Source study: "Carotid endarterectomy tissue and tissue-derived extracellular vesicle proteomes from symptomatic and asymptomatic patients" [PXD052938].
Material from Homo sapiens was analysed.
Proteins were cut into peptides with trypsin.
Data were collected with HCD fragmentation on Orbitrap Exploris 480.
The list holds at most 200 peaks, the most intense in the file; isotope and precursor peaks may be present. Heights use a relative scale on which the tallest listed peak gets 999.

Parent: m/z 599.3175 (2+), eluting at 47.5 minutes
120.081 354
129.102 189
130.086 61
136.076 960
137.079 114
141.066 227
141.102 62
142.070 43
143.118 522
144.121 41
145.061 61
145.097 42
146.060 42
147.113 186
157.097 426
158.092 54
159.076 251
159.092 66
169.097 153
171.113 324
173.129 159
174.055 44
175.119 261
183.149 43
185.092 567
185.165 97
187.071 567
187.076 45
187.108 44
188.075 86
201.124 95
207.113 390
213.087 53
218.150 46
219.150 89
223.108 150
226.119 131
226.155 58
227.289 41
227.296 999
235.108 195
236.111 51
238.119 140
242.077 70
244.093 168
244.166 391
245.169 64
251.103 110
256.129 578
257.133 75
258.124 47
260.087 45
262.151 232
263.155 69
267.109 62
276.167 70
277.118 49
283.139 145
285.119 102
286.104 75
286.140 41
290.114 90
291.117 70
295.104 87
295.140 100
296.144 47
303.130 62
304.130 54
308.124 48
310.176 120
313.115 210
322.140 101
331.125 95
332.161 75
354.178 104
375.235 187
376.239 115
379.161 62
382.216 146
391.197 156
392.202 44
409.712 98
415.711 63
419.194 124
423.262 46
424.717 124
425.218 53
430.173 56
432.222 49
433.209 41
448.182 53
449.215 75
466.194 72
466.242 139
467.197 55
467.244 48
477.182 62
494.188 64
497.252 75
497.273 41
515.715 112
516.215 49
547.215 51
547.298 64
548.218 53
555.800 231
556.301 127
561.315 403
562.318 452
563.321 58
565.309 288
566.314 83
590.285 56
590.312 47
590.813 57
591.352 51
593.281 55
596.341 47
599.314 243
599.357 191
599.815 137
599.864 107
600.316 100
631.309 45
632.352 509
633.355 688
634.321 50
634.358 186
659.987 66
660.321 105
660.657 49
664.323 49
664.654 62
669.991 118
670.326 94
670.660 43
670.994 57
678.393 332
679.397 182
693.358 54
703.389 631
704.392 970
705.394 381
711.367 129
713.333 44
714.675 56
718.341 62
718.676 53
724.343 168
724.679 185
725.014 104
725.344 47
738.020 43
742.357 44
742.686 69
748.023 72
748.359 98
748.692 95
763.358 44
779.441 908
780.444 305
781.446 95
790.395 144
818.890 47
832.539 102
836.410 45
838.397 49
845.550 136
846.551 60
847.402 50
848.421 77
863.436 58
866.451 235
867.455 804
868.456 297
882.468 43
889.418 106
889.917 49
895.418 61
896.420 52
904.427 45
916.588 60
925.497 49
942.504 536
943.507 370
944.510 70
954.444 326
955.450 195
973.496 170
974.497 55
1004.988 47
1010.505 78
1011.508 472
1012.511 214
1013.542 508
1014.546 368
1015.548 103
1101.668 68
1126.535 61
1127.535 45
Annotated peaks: 175.119 y1+, 276.167 y2+, 466.242 y3+, 565.309 y4+, 678.393 y5+, 779.441 y6+, 942.504 y7+, 1013.542 y8+, 555.800 y9++, 185.092 b2+, 256.129 b3+, 419.194 b4+, 158.092 y1-NH3+, 449.215 y3-NH3+, 547.298 y4-H2O+, 238.119 b3-H2O+, 157.097 a2+, 391.197 a4+, 590.312 prec-H2O++, 599.314 prec++, 332.161 internal PAY, 433.209 internal PAYT, 136.076 immonium Y, 159.092 immonium W, 137.079 immonium Y M+1, 257.133 b3+ M+1, 392.202 a4+ M+1, 467.244 y3+ M+1, 556.301 y9++ M+1, 566.314 y4+ M+1, 590.813 prec-H2O++ M+1, 599.815 prec++ M+1, 600.316 prec++ M+2, 679.397 y5+ M+1, 780.444 y6+ M+1, 781.446 y6+ M+2, 943.507 y7+ M+1, 944.510 y7+ M+2, 1014.546 y8+ M+1, 1015.548 y8+ M+2
Possible identities:
1. SPAYTLVW[Trp->Kynurenin]TR	0.90
Chemical formula: C55H84N14O16; Calculated monoisotopic mass: 1196.6190 Da; Error: +1.2 ppm; Share of listed intensity explained: 30%; Backbone bonds with an ion: 9 of 9; Protein's organism: Homo sapiens; Precursor neutral mass: 1196.620 Da